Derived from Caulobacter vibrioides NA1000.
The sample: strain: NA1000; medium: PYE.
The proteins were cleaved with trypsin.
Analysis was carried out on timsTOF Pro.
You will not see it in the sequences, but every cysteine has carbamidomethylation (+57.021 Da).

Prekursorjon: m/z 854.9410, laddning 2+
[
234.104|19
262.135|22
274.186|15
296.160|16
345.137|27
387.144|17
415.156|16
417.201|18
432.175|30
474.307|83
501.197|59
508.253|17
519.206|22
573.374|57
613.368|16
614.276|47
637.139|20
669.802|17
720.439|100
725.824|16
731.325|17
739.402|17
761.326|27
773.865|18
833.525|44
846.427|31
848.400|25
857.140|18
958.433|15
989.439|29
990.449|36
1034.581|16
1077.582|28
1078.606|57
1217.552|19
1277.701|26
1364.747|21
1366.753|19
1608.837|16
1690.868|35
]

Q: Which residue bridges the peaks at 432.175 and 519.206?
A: The difference is 87.031, which corresponds to serine (S), residue mass 87.032.

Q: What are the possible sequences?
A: TDQSSLEDIFVSLVR - 0.99

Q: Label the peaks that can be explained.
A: 274.19: y2 | 345.14: b3 | 432.18: b4 | 474.31: y4 | 501.20: b5-H2O | 519.21: b5 | 573.37: y5 | 614.28: b6-H2O | 720.44: y6 | 761.33: b7 | 833.53: y7 | 846.43: prec-NH3 2+ | 989.44: b9 | 990.45: b9 isotope | 1077.58: y9 | 1217.55: b11-H2O | 1277.70: y11 | 1364.75: y12